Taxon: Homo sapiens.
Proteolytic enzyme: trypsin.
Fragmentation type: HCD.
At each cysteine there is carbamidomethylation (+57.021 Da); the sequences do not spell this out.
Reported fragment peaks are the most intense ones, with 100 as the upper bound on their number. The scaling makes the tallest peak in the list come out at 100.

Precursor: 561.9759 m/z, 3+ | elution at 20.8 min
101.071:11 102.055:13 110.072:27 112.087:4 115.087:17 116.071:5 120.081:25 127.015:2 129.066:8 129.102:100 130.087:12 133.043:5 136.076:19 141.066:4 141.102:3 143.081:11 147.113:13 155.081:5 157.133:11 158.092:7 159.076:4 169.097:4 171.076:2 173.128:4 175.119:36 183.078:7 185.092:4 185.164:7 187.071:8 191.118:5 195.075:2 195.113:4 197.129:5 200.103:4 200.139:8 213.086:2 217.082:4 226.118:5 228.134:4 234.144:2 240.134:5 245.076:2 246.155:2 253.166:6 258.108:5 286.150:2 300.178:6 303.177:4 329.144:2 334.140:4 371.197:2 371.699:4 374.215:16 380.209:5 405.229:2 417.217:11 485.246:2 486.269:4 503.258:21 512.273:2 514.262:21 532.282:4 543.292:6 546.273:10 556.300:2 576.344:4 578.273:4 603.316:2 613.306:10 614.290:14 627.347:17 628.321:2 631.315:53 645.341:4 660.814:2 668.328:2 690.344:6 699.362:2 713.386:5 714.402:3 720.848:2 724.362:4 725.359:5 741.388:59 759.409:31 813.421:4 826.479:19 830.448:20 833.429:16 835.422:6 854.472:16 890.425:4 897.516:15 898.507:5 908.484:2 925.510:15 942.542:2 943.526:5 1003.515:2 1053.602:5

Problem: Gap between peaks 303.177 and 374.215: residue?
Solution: A gap of 71.038 fits alanine (A), residue mass 71.037.

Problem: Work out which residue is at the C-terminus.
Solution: Residue: arginine (R).

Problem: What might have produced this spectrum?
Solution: LRDEINLAKQEAQR [near certain, 99%]

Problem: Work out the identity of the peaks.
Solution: 175.119 y1 +R, 303.177 y2 +Q, 374.215 y3 +A, 503.258 y4 +E, 631.315 y5 +Q, 759.409 y6 +K, 380.209 y6++, 830.448 y7 +A, 943.526 y8 +L, 514.262 b4, 627.347 b5 +I, 741.388 b6 +N, 371.197 b6++, 854.472 b7 +L, 925.510 b8 +A, 1053.602 b9 +K, 158.092 y1-NH3, 286.150 y2-NH3, 485.246 y4-H2O, 613.306 y5-H2O, 614.290 y5-NH3, 371.699 y6-NH3++, 813.421 y7-NH3, 253.166 b2-NH3, 724.362 b6-NH3, 908.484 b8-NH3, 486.269 a4, 826.479 a7, 897.516 a8, 556.300 precursor-NH3+++, 200.103 int AQ, 200.139 int AK, 217.082 int DE-CO, 228.134 int IN, 245.076 int DE, 258.108 int QE, 329.144 int QEA, 101.071 immonium Q, 102.055 immonium E, 112.087 immonium R-NH3

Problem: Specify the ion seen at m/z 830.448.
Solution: That peak, m/z 830.448, is y7: the last 7 residues (AKQEAQR), charge 1+.

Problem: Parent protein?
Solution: Stromal interaction molecule 1 (STIM1, Q13586), residues 286 to 299.

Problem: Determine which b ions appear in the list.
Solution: b4, b5, b6, b7, b8 and b9.